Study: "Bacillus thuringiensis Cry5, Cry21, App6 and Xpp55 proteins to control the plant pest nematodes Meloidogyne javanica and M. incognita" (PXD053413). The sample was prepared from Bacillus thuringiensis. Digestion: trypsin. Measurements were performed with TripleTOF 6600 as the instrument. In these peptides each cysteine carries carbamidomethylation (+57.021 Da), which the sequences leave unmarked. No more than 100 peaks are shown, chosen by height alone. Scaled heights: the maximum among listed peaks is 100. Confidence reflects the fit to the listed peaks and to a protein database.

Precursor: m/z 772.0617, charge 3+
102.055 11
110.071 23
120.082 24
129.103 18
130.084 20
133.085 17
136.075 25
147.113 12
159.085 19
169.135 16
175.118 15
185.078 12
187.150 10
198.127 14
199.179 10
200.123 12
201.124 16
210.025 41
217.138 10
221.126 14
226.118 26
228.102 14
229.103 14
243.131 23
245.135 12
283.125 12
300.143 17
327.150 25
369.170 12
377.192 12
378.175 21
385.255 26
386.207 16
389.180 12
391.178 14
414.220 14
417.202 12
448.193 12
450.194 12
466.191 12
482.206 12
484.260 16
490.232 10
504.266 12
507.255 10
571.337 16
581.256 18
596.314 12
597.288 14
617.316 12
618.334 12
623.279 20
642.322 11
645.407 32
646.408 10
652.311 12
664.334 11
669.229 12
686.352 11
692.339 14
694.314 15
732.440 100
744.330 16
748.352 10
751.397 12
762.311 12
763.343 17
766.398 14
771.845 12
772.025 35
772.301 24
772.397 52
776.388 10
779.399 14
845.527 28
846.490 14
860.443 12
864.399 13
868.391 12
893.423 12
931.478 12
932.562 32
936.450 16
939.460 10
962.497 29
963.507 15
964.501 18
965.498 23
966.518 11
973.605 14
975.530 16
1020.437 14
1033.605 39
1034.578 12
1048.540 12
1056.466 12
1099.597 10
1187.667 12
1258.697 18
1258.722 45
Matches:
1) IMSQYASSSTPQTSISFIPIR: high, 99%
Modified residues: none
Formula: C102H164N26O33S
Cleavages seen: 12 of 20
From protein: Protein-glutamine gamma-glutamyltransferase (tgl, A0A9X6U408)
Fragment ions:
| m/z | ion |
|---|---|
| 120.082 | immonium F |
| 136.075 | immonium Y |
| 175.118 | y1 |
| 217.138 | a2 |
| 245.135 | b2 |
| 385.255 | y3 |
| 623.279 | b5 |
| 645.407 | y5 |
| 646.408 | y5+i |
| 694.314 | b6 |
| 732.440 | y6 |
| 763.343 | b7-H2O |
| 766.398 | parent-NH3^3 |
| 845.527 | y7 |
| 868.391 | b8 |
| 932.562 | y8 |
| 1033.605 | y9 |
| 1056.466 | b10 |
| 1258.722 | y11 |